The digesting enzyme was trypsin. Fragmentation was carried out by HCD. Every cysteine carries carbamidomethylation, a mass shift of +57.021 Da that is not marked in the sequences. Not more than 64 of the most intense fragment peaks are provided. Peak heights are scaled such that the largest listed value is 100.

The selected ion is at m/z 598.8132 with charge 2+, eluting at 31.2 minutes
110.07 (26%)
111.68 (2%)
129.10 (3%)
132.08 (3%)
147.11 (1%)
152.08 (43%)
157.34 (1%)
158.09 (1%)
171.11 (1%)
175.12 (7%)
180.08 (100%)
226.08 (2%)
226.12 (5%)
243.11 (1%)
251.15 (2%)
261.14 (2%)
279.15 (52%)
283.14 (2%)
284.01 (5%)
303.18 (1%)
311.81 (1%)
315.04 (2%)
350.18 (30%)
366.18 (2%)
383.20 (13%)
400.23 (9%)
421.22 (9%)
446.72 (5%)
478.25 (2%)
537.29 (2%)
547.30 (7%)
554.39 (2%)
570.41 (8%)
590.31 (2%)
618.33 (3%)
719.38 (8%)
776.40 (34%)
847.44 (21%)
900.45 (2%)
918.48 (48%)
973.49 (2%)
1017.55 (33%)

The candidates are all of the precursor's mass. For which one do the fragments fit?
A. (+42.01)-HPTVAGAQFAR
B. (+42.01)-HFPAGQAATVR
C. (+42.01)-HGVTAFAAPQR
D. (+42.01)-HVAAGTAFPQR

It is D, (+42.01)-HVAAGTAFPQR.

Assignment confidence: almost certain
Peak labels: 110.07 = Imm-H, 152.08 = a1+, 158.09 = y1-NH3+, 171.11 = internal VA, 175.12 = y1+, 180.08 = b1+, 226.12 = internal PQ, 251.15 = a2+, 261.14 = b2-H2O+, 279.15 = b2+, 303.18 = y2+, 350.18 = b3+, 383.20 = y3-NH3+, 400.23 = y3+, 421.22 = b4+, 478.25 = b5+, 547.30 = y4+, 618.33 = y5+, 719.38 = y6+, 776.40 = y7+, 847.44 = y8+, 918.48 = y9+, 1017.55 = y10+